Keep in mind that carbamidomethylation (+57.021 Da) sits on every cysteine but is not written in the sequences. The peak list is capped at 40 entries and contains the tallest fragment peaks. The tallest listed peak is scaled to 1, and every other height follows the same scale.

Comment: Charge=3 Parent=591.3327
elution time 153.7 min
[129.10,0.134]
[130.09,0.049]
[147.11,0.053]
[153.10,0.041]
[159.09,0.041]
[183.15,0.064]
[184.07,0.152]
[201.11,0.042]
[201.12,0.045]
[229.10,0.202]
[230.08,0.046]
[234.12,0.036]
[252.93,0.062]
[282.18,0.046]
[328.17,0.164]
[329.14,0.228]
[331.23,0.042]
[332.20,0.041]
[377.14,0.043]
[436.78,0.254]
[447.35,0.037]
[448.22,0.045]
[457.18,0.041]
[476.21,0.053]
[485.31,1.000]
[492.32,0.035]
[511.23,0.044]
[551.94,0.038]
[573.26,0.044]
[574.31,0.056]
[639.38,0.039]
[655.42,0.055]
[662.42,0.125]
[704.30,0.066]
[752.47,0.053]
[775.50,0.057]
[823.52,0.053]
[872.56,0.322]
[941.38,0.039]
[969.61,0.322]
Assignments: y1+ 147.11 | y3+ 331.23 | y6+ 662.42 | y7+ 775.50 | y8+ 872.56 | y8++ 436.78 | y9+ 969.61 | y9++ 485.31 | b3+ 329.14 | b4+ 476.21 | b5+ 573.26 | b6+ 704.30 | y1-H2O+ 129.10 | y1-NH3+ 130.09 | y2-NH3+ 201.12 | a4+ 448.22 | PM-CO internal 201.11 | PM internal 229.10 | PLA internal 282.18 | PMV internal 328.17 | ALF internal 332.20 | NDF internal 377.14 | PPLALF internal 639.38 | PLALFL internal 655.42
Best candidate: VNDFPMVPPLALFLAK
Chance of being right: 99%
Modifications: none; Calculated monoisotopic mass: 1770.9742 Da; Precursor mass error: +1.1 ppm; Share of listed intensity explained: 81%

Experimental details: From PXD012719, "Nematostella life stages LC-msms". The biological material was derived from Nematostella vectensis. Digestion was done with trypsin. The fragmentation method was HCD, and the measurements were made on Q Exactive.